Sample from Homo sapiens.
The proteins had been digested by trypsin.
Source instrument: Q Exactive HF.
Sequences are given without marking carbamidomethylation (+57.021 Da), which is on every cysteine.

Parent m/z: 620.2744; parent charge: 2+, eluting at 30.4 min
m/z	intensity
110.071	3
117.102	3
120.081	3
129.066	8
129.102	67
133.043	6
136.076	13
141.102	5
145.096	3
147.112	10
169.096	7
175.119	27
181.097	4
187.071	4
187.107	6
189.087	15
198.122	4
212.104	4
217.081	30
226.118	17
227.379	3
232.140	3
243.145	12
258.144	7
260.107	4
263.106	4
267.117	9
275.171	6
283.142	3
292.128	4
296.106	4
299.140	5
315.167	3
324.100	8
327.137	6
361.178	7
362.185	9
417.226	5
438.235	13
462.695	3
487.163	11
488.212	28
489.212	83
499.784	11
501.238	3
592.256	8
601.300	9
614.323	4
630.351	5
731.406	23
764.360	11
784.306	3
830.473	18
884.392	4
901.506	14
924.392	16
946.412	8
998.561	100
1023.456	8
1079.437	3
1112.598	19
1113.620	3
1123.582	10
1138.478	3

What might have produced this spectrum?
1) TDVCYYYQK - 90%

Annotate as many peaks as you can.
- 129.102: y1-H2O
- 133.043: imm. C(cam)
- 136.076: imm. Y
- 147.112: y1
- 189.087: a2
- 217.081: b2
- 258.144: y2-NH3
- 275.171: y2
- 438.235: y3
- 462.695: y6²⁺
- 601.300: y4
- 764.360: y5
- 784.306: b6-H2O
- 924.392: y6
- 1023.456: y7
- 1138.478: y8
Probably co-isolated: KNPAVTQLVDR/2 at m/z 620.85, with y1 175.119, b2 243.145, y6 731.406, y7 830.473, y8 901.506, y9 998.561, y10 1112.598